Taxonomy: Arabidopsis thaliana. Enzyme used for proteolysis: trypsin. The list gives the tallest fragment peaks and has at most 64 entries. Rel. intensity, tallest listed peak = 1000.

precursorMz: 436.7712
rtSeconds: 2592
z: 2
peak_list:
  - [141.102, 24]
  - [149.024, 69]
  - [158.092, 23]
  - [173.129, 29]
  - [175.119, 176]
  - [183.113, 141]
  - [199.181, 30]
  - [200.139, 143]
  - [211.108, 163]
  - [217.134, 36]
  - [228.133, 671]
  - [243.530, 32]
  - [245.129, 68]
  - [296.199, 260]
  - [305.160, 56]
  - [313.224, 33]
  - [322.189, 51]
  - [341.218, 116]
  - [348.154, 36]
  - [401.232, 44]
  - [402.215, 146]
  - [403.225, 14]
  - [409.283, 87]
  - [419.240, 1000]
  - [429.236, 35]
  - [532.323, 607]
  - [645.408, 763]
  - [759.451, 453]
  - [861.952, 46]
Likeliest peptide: LNILPFR (99%)
PTMs: none; Chemical formula: C42H69N11O9; Backbone bonds with an ion: 6 of 6; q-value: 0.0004
Ion assignments: 419.240: y3; 645.408: y5; 228.133: b2; 532.323: y4; 759.451: y6; 175.119: y1; 211.108: b2-NH3; 402.215: y3-NH3; 200.139: a2; 341.218: b3; 245.129: PF internal; 305.160: y2-NH3; 322.189: y2; 401.232: y3-H2O; 217.134: PF-CO internal; 313.224: a3; 158.092: y1-NH3